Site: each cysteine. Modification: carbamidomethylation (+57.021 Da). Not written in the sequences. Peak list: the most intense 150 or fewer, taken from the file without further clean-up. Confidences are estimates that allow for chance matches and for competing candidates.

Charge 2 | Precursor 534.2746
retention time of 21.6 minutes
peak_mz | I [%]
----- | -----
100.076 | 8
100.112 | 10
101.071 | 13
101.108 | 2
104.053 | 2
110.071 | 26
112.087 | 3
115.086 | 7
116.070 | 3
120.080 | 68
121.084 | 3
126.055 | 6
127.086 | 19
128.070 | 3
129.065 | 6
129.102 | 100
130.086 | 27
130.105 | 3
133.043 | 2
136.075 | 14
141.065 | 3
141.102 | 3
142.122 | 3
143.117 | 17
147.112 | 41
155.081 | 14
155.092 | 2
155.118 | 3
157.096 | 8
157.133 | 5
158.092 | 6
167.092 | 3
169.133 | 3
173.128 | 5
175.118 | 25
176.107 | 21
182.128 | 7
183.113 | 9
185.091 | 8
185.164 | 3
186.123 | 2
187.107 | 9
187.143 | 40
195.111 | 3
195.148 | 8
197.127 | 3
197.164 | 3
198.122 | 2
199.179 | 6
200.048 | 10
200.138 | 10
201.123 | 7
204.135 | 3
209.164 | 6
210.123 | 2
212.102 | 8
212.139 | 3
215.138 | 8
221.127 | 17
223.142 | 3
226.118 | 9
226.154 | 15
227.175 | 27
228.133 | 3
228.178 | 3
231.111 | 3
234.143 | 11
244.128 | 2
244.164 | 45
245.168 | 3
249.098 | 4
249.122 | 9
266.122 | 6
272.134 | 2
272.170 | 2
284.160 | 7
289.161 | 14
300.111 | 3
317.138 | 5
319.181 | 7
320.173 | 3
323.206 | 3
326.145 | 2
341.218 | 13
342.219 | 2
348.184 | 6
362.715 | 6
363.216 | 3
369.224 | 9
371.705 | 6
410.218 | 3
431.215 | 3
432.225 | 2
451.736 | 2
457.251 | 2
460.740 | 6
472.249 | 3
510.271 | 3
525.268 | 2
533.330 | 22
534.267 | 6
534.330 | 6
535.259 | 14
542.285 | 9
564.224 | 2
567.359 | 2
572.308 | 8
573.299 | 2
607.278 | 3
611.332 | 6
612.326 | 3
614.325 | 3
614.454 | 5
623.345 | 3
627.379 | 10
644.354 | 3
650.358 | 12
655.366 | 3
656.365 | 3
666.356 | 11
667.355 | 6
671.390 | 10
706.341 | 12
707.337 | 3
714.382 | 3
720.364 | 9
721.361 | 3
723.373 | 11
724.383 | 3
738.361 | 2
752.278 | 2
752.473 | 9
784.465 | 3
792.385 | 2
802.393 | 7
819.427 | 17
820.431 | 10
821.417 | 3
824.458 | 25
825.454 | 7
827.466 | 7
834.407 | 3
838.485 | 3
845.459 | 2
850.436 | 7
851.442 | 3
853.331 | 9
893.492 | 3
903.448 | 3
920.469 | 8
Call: FTISRDNSK
Probability correct: 98%
Lower-ranked matches: none found
Modifications: none
Calculated mass: 1066.5407 Da
Share of listed intensity explained: 30%
Bonds covered: 6 of 8
Measured neutral mass: 1066.535 Da
Assignments: 101.108 (immonium K) | 112.087 (immonium R-NH3) | 120.080 (immonium F) | 121.084 (immonium F M+1) | 129.102 (y1-H2O+) | 130.086 (y1-NH3+) | 130.105 (y1-H2O+ M+1) | 147.112 (y1+) | 221.127 (a2+) | 231.111 (b2-H2O+) | 234.143 (y2+) | 249.122 (b2+) | 348.184 (y3+) | 410.218 (y7++) | 451.736 (y8-H2O++) | 460.740 (y8++) | 472.249 (ISRD internal) | 525.268 (prec-H2O++) | 706.341 (y6+) | 720.364 (b6+) | 802.393 (y7-NH3+) | 819.427 (y7+) | 820.431 (y7+ M+1) | 834.407 (b7+) | 903.448 (y8-NH3+) | 920.469 (y8+)

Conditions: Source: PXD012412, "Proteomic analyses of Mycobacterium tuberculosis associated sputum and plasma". The study covers Mycobacterium tuberculosis and Homo sapiens. Sample details: extract: FASP tryptic digest. Proteins were proteolysed with trypsin. Acquired on Q Exactive with HCD.